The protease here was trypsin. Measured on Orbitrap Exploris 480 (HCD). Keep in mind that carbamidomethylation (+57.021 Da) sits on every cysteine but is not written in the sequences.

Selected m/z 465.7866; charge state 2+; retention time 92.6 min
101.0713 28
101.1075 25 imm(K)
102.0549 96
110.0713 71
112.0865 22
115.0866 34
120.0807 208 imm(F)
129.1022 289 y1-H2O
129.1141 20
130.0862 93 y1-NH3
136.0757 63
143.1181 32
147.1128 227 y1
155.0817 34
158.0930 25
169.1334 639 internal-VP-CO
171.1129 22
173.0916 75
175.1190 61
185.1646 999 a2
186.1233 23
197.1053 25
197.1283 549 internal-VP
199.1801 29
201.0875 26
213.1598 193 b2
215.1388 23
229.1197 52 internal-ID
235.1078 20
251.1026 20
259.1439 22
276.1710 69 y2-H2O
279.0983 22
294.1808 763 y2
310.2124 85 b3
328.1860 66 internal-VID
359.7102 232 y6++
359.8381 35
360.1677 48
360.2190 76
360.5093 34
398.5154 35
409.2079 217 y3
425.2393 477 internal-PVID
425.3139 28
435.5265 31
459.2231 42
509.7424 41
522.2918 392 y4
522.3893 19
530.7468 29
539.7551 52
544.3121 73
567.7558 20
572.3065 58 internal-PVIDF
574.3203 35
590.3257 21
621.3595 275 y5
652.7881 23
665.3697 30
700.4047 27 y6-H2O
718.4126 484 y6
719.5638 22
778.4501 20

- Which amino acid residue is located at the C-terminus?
  K, lysine.

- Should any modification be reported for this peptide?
  No reportable modification.

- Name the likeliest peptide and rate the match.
  LVPVIDFK (99%)

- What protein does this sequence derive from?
  Ribosome maturation factor RimP (rimP, Q1LLR4), residues 146 to 153.

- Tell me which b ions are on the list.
  b2 and b3.

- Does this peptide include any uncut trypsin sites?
  Missed cleavages: none.

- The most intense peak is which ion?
  The peak at m/z 185.1646 is assigned to a2, which represents the first 2 residues (LV), charge 1+, minus CO.